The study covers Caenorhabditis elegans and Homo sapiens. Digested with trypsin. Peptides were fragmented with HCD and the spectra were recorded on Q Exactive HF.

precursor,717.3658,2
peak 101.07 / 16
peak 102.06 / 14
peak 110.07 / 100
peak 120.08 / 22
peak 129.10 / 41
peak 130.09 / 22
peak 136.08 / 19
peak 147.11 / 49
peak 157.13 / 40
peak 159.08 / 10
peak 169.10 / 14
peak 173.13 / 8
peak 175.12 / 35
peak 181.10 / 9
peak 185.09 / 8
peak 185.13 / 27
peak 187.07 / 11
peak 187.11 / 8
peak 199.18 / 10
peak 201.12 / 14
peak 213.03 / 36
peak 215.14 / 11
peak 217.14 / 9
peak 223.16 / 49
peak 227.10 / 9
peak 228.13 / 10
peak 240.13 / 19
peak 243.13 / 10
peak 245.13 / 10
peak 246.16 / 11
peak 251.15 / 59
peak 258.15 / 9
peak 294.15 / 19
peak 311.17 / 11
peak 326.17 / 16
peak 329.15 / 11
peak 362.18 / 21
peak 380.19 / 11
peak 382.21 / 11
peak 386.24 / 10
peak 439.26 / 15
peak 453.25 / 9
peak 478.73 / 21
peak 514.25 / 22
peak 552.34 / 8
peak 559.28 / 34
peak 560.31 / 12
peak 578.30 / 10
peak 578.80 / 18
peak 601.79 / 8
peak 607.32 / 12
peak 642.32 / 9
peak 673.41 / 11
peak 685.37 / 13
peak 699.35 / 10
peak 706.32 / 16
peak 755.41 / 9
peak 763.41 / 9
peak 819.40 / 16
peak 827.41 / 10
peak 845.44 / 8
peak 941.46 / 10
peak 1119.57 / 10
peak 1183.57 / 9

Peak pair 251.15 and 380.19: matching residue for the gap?
A difference of 129.04 is observed; it matches glutamate (E), residue mass 129.04.

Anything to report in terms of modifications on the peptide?
Yes, it has oxidation on M11.

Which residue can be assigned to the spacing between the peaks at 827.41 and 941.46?
Observed difference: 114.05. Matching residue: asparagine (N). Residue mass: 114.04.

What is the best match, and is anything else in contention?
1) HLEINPDHAIM[+15.9949]K (prob. 99%)

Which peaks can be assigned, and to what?
102.06 is immonium E, 110.07 is immonium H, 129.10 is y1-18, 130.09 is y1-17, 147.11 is y1, 223.16 is a2, 251.15 is b2, 294.15 is y2, 362.18 is b3-18, 380.19 is b3, 478.73 is b8(2+), 514.25 is b9(2+), 607.32 is b5, 685.37 is precursor-64(2+), 763.41 is y7-64, 819.40 is b7, 827.41 is y7, 941.46 is y8, 1183.57 is y10